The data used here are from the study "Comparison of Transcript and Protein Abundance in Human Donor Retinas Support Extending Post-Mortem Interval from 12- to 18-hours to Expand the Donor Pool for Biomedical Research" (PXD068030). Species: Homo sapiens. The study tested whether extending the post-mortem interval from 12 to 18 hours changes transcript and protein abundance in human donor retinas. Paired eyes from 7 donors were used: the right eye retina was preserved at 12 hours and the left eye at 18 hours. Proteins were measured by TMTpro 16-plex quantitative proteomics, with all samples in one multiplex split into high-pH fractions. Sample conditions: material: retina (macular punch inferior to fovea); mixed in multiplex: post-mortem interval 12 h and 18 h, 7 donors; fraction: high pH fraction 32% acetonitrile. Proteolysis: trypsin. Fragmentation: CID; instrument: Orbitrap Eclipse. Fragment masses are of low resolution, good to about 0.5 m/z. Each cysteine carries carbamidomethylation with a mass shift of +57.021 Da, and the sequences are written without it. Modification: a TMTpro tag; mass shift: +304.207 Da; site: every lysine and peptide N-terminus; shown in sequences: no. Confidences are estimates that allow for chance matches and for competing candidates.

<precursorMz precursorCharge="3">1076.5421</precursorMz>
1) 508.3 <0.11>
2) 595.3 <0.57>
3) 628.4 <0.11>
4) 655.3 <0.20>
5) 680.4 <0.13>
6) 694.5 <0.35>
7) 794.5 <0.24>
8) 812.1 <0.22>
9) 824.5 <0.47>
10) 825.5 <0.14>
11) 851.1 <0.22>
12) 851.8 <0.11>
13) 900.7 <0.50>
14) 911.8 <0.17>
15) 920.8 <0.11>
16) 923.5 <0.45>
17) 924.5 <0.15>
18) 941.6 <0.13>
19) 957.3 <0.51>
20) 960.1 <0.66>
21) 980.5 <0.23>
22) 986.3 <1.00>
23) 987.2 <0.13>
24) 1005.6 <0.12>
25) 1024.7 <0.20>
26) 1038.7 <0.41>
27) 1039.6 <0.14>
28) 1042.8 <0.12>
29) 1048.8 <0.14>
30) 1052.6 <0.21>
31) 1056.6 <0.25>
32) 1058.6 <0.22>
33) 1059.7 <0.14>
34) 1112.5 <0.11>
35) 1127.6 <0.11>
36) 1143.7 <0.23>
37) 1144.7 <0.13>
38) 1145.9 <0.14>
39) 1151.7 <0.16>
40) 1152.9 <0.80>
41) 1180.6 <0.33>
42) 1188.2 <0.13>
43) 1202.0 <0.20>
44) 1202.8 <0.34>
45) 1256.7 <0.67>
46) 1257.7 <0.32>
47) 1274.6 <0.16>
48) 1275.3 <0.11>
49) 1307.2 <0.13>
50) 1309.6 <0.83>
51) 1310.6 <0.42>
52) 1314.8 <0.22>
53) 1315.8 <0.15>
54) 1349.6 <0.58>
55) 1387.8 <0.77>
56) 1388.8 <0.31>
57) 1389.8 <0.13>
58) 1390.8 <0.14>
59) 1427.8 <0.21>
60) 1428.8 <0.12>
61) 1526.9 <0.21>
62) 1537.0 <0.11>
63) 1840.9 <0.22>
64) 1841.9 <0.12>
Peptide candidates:
- DMQEMLQEPSFSLPYWNFATGK | 99%
Molecular formula: C135[13C]14H221N29[15N]4O42S2; Theoretical neutral mass: 3226.5964 Da; Precursor error: +2.5 ppm; Matched intensity: 33%; Backbone bonds with an ion: 10 of 21; Protein's organism: Homo sapiens; Stretches of unproven order: D1-L6, S10-F11, S12-L13, P14-Y15, N17-F18, A19-T20, G21-K22
What each peak is:
1) 508.3 <0.11> [y2]
2) 595.3 <0.57> [n/a]
3) 628.4 <0.11> [n/a]
4) 655.3 <0.20> [n/a]
5) 680.4 <0.13> [y4]
6) 694.5 <0.35> [y9++]
7) 794.5 <0.24> [y11++]
8) 812.1 <0.22> [b11-H2O++]
9) 824.5 <0.47> [n/a]
10) 825.5 <0.14> [n/a]
11) 851.1 <0.22> [n/a]
12) 851.8 <0.11> [n/a]
13) 900.7 <0.50> [n/a]
14) 911.8 <0.17> [y13++]
15) 920.8 <0.11> [b13++]
16) 923.5 <0.45> [n/a]
17) 924.5 <0.15> [n/a]
18) 941.6 <0.13> [y6]
19) 957.3 <0.51> [n/a]
20) 960.1 <0.66> [y14++]
21) 980.5 <0.23> [n/a]
22) 986.3 <1.00> [n/a]
23) 987.2 <0.13> [n/a]
24) 1005.6 <0.12> [n/a]
25) 1024.7 <0.20> [y15++]
26) 1038.7 <0.41> [n/a]
27) 1039.6 <0.14> [n/a]
28) 1042.8 <0.12> [n/a]
29) 1048.8 <0.14> [n/a]
30) 1052.6 <0.21> [b6]
31) 1056.6 <0.25> [n/a]
32) 1058.6 <0.22> [n/a]
33) 1059.7 <0.14> [n/a]
34) 1112.5 <0.11> [n/a]
35) 1127.6 <0.11> [y7]
36) 1143.7 <0.23> [n/a]
37) 1144.7 <0.13> [n/a]
38) 1145.9 <0.14> [n/a]
39) 1151.7 <0.16> [n/a]
40) 1152.9 <0.80> [n/a]
41) 1180.6 <0.33> [b7]
42) 1188.2 <0.13> [n/a]
43) 1202.0 <0.20> [n/a]
44) 1202.8 <0.34> [n/a]
45) 1256.7 <0.67> [n/a]
46) 1257.7 <0.32> [n/a]
47) 1274.6 <0.16> [b18++]
48) 1275.3 <0.11> [n/a]
49) 1307.2 <0.13> [n/a]
50) 1309.6 <0.83> [b8]
51) 1310.6 <0.42> [b8 M+1]
52) 1314.8 <0.22> [n/a]
53) 1315.8 <0.15> [n/a]
54) 1349.6 <0.58> [n/a]
55) 1387.8 <0.77> [y9]
56) 1388.8 <0.31> [y9 M+1]
57) 1389.8 <0.13> [n/a]
58) 1390.8 <0.14> [n/a]
59) 1427.8 <0.21> [n/a]
60) 1428.8 <0.12> [n/a]
61) 1526.9 <0.21> [n/a]
62) 1537.0 <0.11> [n/a]
63) 1840.9 <0.22> [b13]
64) 1841.9 <0.12> [b13 M+1]